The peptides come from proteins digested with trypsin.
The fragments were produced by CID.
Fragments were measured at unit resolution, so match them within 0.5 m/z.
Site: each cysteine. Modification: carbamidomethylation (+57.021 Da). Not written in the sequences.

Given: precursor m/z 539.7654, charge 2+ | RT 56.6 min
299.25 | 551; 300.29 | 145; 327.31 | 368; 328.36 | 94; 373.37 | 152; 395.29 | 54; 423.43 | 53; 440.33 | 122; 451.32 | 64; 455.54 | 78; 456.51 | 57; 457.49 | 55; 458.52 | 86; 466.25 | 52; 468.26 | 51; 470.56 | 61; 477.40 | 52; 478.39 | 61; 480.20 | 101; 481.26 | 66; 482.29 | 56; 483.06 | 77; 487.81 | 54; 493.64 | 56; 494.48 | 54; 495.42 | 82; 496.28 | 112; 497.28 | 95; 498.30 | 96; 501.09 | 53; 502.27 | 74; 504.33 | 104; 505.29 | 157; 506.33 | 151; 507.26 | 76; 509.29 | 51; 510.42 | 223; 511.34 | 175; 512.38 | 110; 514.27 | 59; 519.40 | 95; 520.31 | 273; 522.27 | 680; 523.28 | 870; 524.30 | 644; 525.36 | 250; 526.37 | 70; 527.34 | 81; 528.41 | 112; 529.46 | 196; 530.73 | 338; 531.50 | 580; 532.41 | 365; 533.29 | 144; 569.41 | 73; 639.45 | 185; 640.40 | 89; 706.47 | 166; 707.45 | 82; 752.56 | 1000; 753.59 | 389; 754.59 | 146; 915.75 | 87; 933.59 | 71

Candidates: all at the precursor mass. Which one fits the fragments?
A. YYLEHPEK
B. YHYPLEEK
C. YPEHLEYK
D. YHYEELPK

Final answer: A, YYLEHPEK.

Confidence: 98%
Peaks accounted for: 373.37 is y3, 510.42 is y4, 639.45 is y5, 752.56 is y6, 458.52 is y7++, 327.31 is b2, 440.33 is b3, 569.41 is b4, 706.47 is b5, 299.25 is a2, 530.73 is parent-H2O++, 640.40 is y5 iso1, 707.45 is b5 iso1, 753.59 is y6 iso1